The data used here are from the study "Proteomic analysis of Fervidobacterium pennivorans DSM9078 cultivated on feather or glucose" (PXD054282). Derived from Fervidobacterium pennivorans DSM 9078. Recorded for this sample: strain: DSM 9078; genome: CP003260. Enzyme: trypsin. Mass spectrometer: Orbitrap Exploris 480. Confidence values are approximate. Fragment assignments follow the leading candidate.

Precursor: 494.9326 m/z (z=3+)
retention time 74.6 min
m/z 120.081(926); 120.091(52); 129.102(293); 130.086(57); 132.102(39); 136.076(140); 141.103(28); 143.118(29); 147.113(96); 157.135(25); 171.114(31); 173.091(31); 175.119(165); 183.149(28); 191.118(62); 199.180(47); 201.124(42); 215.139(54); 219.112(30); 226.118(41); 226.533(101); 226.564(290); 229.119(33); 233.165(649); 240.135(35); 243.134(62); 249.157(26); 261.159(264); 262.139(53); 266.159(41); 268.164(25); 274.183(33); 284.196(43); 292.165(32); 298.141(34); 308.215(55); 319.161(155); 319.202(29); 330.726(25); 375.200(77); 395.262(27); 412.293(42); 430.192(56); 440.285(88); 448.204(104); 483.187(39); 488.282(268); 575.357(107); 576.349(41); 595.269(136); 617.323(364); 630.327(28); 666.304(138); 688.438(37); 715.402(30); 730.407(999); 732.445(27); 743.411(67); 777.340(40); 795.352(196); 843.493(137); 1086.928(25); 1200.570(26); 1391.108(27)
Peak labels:
* 147.11 = y(1)
* 262.14 = y(2)
* 319.16 = y(3)
* 448.20 = y(4)
* 595.27 = y(5)
* 298.14 = y(5)++
* 666.30 = y(6)
* 795.35 = y(7)
* 292.17 = b(2)
* 575.36 = b(5)
* 688.44 = b(6)
* 129.10 = y(1)-H2O
* 130.09 = y(1)-NH3
* 430.19 = y(4)-H2O
* 777.34 = y(7)-H2O
* 284.20 = internal LGL
* 412.29 = internal KLGL
* 120.08 = imm. F
* 136.08 = imm. Y
What it could be:
- YKLGLIEAFEGDK | high
Monoisotopic mass: 1481.7766 Da
Bond coverage: 9 of 12
Order not shown by the fragments: Y1-K2, L3-L5
Probably co-isolated: FLLELAER, 2+, precursor 495.79. Ions: y(1) 175.12, b(2) 261.16, y(3) 375.20, y(4) 488.28, y(5) 617.32, y(6) 730.41, y(7) 843.49